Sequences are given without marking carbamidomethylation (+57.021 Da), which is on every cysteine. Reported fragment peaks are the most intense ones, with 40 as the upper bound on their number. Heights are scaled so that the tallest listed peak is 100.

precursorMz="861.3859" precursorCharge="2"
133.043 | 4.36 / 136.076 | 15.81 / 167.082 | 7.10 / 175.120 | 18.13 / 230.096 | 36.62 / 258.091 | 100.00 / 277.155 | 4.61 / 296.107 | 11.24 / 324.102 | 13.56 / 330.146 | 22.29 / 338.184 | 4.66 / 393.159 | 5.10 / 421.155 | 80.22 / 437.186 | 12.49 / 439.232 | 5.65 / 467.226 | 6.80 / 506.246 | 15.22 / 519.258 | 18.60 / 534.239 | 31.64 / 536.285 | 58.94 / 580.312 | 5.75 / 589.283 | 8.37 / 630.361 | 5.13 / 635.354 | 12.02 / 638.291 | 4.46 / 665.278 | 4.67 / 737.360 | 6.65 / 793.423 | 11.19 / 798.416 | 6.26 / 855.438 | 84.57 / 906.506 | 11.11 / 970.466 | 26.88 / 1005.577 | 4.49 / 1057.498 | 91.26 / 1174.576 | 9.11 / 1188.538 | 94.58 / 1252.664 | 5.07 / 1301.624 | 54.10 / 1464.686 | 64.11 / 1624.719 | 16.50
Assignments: 133.043 -> imm C(cam) | 136.076 -> imm Y | 175.120 -> y1 | 230.096 -> a2 | 258.091 -> b2 | 277.155 -> int. YL | 296.107 -> int. CY-CO | 324.102 -> int. CY | 338.184 -> y2 | 393.159 -> a3 | 421.155 -> b3 | 437.186 -> int. CYL | 439.232 -> y3 | 506.246 -> a4 | 519.258 -> y4-NH3 | 534.239 -> b4 | 536.285 -> y4 | 635.354 -> y5 | 665.278 -> b5 | 798.416 -> y6 | 855.438 -> y7 | 970.466 -> y8 | 1057.498 -> y9 | 1188.538 -> y10 | 1301.624 -> y11 | 1464.686 -> y12 | 1624.719 -> y13
Top candidate: PCYLMSDGYVPTYR (0.99)
Modified residues: only the fixed ones; Elemental formula: C77H112N18O23S2; Calculated mass: 1720.7589 Da; Mass error: -1.0 ppm; Explained intensity: 89%; Bonds covered: 13 of 13; Protein match: Cyclic pyranopterin monophosphate synthase 1 (moaA1, A0ABY3YUF3); Position in protein: 271-284; Measured neutral mass: 1720.757 Da

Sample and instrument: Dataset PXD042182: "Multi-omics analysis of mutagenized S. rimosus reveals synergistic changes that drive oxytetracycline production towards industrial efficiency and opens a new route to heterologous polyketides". The sample originates from Streptomyces rimosus subsp. rimosus. Conditions of this sample: material: cells. Digestion protease: trypsin. The experiment used Q Exactive HF as its mass spectrometer. Charge deconvolution was applied to those fragments whose charge was readable.